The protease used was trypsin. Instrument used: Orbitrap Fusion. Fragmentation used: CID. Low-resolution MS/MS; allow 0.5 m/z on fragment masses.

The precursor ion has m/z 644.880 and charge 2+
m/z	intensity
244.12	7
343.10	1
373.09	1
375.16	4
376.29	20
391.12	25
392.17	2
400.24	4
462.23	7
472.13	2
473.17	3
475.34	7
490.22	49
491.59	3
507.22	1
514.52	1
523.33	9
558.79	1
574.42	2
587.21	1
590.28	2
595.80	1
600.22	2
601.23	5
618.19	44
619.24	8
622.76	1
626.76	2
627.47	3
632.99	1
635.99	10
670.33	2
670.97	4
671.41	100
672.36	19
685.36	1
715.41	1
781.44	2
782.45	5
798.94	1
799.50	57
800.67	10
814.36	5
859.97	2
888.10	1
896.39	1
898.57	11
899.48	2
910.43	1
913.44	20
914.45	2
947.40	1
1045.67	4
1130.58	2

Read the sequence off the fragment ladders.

A neutral mass of 1287.745 Da follows from the precursor at m/z 644.880 with charge 2+.

y series (read from the C-terminus; start 19.018, water plus a proton):
y1 376.29: +357.27 = K(+229.16)
y2 475.34: +99.05 = V
y3 574.42: +99.08 = V
y4 671.41: +96.99 = P
y5 799.50: +128.09 = Q
y6 898.57: +99.07 = V
y7 1045.67: +147.10 = F
Gap between the last y ion and the whole peptide (MH+): 243.08 = a gap that fits D + Q, or E + N, or G + W, or R + S (order open)

The b series goes from the N-terminus, and its starting value is a proton (1.007):
b2 244.12: +243.11 = a gap that fits D + Q, or E + N, or G + W, or R + S (order open)
b3 391.12: +147.00 = F
b4 490.22: +99.10 = V
b5 618.19: +127.97 = Q
b7 814.36: +196.17 = a gap that fits P + V (order open)
b8 913.44: +99.08 = V
Final b -> MH+ less water: 357.30 = K(+229.16)

Partial sequence: [243.11]FVQPVVK[+229.1629].

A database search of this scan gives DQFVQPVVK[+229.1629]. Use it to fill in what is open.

243.11: DQ, 243.086 by calculation
Peptide mass: 1287.739 Da (calculated).

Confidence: confident
Labelled peaks:
  671.41 y4
  799.50 y5
  490.22 b4
  618.19 b5
  391.12 b3
  376.29 y1
  913.44 b8
  672.36 y4 iso1
  898.57 y6
  800.67 y5 iso1
  635.99 precursor-H2O²⁺
  523.33 y7²⁺
  619.24 b5 iso1
  475.34 y2
  462.23 a4
  244.12 b2
  814.36 b7
  782.45 y5-NH3
  601.23 b5-NH3
  400.24 y5²⁺
  1045.67 y7
  473.17 b4-NH3
  574.42 y3
  914.45 b8 iso1
  600.22 b5-H2O
  392.17 b3 iso1
  899.48 y6 iso1